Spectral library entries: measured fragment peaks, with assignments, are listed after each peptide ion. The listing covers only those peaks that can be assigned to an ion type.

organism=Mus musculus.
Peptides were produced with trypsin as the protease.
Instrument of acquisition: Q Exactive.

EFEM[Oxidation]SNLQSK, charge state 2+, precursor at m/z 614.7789
130.087:126 "y1-NH3"
147.113:208 "y1"
198.088:35 "internal QS-H2O"
202.082:46 "internal SN"
216.098:36 "internal QS"
216.135:106 "y2-H2O"
234.145:634 "y2"
235.075:99 "internal M[Oxidation]S"
242.150:38 "internal LQ"
249.124:863 "a2"
259.075:315 "internal EM[Oxidation]-H2O"
259.108:365 "b2-H2O"
277.085:220 "internal EM[Oxidation]"
277.119:154 "b2"
297.156:37 "internal SNL-H2O"
315.166:52 "internal SNL"
344.193:309 "y3-H2O"
345.177:351 "y3-NH3"
362.204:322 "y3"
388.151:371 "b3-H2O"
412.201:42 "y7++"
462.203:59 "internal M[Oxidation]SNL"
475.288:354 "y4"
535.186:170 "b4-H2O"
572.305:41 "y5-NH3"
589.332:270 "y5"
658.354:200 "y6-H2O"
659.341:136 "y6-NH3"
676.363:999 "y6"
759.399:427 "y7-CH4SO"
823.398:361 "y7"
849.346:105 "b7-H2O"
888.440:256 "y8-CH4SO"
934.431:47 "y8-H2O"
935.427:55 "y8-H2O iso1"
952.439:249 "y8"
Probability: 0.99